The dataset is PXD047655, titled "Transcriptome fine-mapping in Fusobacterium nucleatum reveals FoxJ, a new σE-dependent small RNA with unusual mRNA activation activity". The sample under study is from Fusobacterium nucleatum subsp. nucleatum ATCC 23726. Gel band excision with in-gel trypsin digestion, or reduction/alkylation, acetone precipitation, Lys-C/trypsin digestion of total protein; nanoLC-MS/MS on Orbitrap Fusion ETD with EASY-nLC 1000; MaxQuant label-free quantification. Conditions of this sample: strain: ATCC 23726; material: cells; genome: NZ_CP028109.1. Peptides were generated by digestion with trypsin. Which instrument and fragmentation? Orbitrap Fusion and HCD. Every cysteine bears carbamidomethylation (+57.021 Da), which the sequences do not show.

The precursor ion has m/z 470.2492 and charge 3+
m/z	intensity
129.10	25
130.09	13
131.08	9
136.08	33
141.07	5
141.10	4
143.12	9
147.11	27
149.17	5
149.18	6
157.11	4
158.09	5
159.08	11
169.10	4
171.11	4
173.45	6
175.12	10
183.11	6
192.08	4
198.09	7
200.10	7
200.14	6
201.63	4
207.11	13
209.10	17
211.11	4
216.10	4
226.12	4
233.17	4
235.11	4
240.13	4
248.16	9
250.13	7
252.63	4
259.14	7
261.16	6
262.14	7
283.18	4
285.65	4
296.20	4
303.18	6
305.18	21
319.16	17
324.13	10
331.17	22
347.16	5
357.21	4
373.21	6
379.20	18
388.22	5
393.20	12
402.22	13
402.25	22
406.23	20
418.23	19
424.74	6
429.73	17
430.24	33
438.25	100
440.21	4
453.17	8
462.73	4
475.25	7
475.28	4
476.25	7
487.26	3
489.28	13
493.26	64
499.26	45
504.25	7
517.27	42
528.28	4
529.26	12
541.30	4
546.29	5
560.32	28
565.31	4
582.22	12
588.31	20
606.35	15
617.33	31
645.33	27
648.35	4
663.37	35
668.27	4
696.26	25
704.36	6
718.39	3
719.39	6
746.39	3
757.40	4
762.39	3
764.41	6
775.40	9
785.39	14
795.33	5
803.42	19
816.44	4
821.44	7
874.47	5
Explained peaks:
y1-H2O	129.10
y1-NH3	130.09
internal-SA-CO	131.08
internal-SA-H2O	141.07
internal-GI-CO	143.12
y1	147.11
internal-SA	159.08
internal-GI	171.11
internal-SAG-H2O	198.09
b4-NH3^2+	207.11
internal-SAG	216.10
y2	248.16
b5-H2O^2+	250.13
b5^2+	259.14
b6-H2O^2+	285.65
a3	303.18
y3	305.18
b3	331.17
internal-STGT	347.16
y4-H2O	388.22
b9-H2O^2+	393.20
y9-H2O^2+	402.22
a4	402.25
y4	406.23
b4	430.24
y5-H2O	475.25
a5	489.28
y5	493.26
b5-H2O	499.26
b5	517.27
a6	560.32
b6	588.31
y6	606.35
b7	645.33
y7	663.37
y8	764.41
b9-H2O	785.39
y9	821.44
y10-H2O	874.47
Possible peptides:
1) RSSVSAGTGISTGTK 0.90
Monoisotopic mass: 1407.7318 Da; Matched intensity: 53%; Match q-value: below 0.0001; Source protein: Lipoprotein (HMPREF0397_0608, D5RBM3); Position in protein: 32-46; Species: Fusobacterium nucleatum; Precursor neutral mass: 1407.726 Da
Probably mixed in: AHDEENVAQVGDK, charge 3, m/z 471.22; its peaks: b2 209.10, y2 262.14, y3 319.16, b3 324.13, y4 418.23, b4 453.17, y5 546.29, b5 582.22, y6 617.33, b6 696.26, b7 795.33